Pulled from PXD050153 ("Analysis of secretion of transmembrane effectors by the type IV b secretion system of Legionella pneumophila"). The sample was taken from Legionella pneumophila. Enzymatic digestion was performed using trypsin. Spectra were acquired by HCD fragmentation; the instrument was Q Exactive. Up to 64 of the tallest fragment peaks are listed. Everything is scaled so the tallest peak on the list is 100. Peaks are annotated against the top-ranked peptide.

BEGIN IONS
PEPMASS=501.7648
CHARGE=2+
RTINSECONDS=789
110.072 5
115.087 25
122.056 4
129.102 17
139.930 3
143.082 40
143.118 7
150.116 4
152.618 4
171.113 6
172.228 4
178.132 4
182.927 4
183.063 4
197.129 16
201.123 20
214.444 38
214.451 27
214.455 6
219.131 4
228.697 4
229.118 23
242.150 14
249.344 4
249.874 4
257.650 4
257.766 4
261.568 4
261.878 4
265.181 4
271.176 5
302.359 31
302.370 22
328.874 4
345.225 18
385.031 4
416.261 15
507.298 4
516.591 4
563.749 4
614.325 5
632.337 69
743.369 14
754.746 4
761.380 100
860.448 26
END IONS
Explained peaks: 345.225 y(3) | 416.261 y(4) | 632.337 y(6) | 761.380 y(7) | 860.448 y(8) | 143.082 b(2) | 242.150 b(3) | 271.176 y(2)-NH3 | 614.325 y(6)-H2O | 743.369 y(7)-H2O | 115.087 a(2) | 143.118 int. AV-CO | 171.113 int. AV | 201.123 int. VE-CO | 229.118 int. VE
Peptide call: AAVEESAGIR
Match confidence: very strong
Chemical formula: C41H71N13O16
Precursor mass error: +0.9 ppm
Bonds covered: 5 of 9
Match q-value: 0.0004
Species: Legionella pneumophila
Neutral mass: 1001.515 Da